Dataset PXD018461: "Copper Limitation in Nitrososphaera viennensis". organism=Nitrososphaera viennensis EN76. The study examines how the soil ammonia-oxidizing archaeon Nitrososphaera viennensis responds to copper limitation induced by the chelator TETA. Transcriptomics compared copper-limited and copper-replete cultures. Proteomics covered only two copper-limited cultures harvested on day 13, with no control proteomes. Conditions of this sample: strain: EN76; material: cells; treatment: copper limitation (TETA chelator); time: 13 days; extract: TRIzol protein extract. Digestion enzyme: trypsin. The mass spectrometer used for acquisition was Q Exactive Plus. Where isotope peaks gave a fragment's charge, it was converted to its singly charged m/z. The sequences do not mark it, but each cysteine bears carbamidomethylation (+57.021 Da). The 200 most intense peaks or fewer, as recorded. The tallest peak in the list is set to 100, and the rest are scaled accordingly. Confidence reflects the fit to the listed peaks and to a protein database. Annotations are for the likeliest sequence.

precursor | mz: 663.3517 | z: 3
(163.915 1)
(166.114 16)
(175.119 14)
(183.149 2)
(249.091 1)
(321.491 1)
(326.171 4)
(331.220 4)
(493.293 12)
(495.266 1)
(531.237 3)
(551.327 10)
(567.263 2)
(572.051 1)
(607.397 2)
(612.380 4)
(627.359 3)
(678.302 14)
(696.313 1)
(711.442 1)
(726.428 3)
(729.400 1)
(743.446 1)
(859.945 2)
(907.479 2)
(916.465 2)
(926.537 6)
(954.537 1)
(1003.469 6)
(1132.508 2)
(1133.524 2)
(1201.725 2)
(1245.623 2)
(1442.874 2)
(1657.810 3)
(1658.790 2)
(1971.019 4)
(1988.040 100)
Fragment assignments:
175.12,y_1 +R
331.22,y_2 +R
166.11,y_2 2+
743.45,y_6
493.29,y_8 2+ +EL
729.40,y_12 2+
916.47,y_15 2+ +NME
531.24,b_4
678.30,b_5 +F
1003.47,b_8 +PLD
1132.51,b_9 +E
1657.81,b_14
907.48,b_15 2+ +R
627.36,y_5-NH3
726.43,y_6-NH3
1988.04,precursor
326.17,PLD internal
Sequences that fit:
1) RNMEFPLDELVALERR, 99%
Elemental formula: C86H142N26O26S
Calculated mass: 1987.0309 Da
Precursor error: +1.2 ppm
Bonds covered: 8 of 15
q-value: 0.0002
From protein: Serine--tRNA ligase (serS, A0A060HD38)
Position in protein: 21-36
Species: Nitrososphaera viennensis